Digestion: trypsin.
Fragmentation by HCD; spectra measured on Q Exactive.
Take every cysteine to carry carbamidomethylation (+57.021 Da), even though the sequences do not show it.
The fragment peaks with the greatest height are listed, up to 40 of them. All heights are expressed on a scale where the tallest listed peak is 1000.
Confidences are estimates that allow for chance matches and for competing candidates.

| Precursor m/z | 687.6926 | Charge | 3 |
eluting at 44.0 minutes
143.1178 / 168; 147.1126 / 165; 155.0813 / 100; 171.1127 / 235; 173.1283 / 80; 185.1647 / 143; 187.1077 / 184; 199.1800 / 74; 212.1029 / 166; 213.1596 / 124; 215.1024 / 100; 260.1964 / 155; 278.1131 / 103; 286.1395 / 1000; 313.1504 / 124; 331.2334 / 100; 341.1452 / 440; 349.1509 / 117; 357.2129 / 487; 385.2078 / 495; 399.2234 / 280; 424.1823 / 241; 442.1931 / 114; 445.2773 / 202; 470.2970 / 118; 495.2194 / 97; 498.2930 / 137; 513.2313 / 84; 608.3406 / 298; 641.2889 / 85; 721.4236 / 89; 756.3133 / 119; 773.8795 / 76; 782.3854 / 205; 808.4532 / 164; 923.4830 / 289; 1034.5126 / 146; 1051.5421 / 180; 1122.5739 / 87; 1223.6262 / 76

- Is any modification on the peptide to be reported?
  No reportable modification.

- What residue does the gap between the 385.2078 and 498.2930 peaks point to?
  The difference is 113.0852, which corresponds to leucine or isoleucine (L/I), residue mass 113.0841.

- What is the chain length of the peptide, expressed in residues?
  The peptide is 20 residues long.

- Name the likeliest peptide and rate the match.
  VADVIPGGETAQDSIYNALK (confident, 99%)

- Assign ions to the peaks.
  a2 143.1178
y1 147.1126
internal PG 155.0813
b2 171.1127
internal VI-CO 185.1647
internal DV-CO 187.1077
internal PGG 212.1029
internal VI 213.1596
internal DV 215.1024
y2 260.1964
internal YN 278.1131
b3 286.1395
y3 331.2334
internal PGGE 341.1452
internal YNA 349.1509
a4 357.2129
b4 385.2078
internal ADVI 399.2234
internal PGGET 442.1931
y4 445.2773
a5 470.2970
b5 498.2930
internal PGGETA 513.2313
y5 608.3406
y6 721.4236
y15-NH3++ 773.8795
y15++ 782.3854
y7 808.4532
y8 923.4830
y9-NH3 1034.5126
y9 1051.5421
y10 1122.5739
y11 1223.6262

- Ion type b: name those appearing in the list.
  b2, b3, b4 and b5.

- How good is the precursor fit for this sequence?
  We calculate m/z 687.6881, so the error is +6.5 ppm.